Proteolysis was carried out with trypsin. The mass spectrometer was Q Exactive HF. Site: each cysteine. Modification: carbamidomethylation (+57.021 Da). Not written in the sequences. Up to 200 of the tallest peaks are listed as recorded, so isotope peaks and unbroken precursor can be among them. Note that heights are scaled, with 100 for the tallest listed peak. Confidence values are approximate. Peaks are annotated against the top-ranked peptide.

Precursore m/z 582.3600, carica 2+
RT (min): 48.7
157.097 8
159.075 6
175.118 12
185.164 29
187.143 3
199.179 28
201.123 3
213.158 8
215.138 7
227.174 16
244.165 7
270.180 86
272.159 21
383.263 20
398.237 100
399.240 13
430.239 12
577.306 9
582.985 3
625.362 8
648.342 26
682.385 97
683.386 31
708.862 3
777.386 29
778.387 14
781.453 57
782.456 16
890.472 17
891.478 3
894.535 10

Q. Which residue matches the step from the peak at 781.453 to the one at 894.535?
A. Subtraction gives 113.082, which matches the residue mass of leucine or isoleucine (L/I) (113.084).

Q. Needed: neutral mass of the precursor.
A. The m/z less the proton mass (1.00728), all multiplied by 2, is 1162.705 Da.

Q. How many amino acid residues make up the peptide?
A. 13 residues in total.

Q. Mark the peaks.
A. 244.17: y2, 398.24: y4, 625.36: y7, 682.39: y8, 781.45: y9, 894.54: y10, 157.10: b2, 270.18: b3, 383.26: b4, 185.16: internal VL-CO, 199.18: internal LI-CO, 213.16: internal VL, 227.17: internal LI, 399.24: y4 M+1, 683.39: y8 M+1, 782.46: y9 M+1

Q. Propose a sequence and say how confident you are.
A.
- GVLIVGGAVPGPK (prob. 99%)

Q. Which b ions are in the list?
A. b2, b3 and b4.

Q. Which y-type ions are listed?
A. y2, y4, y7, y8, y9 and y10.

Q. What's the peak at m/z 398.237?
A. m/z 398.237 is labelled y4, which refers to the last 4 residues (PGPK), charge 1+.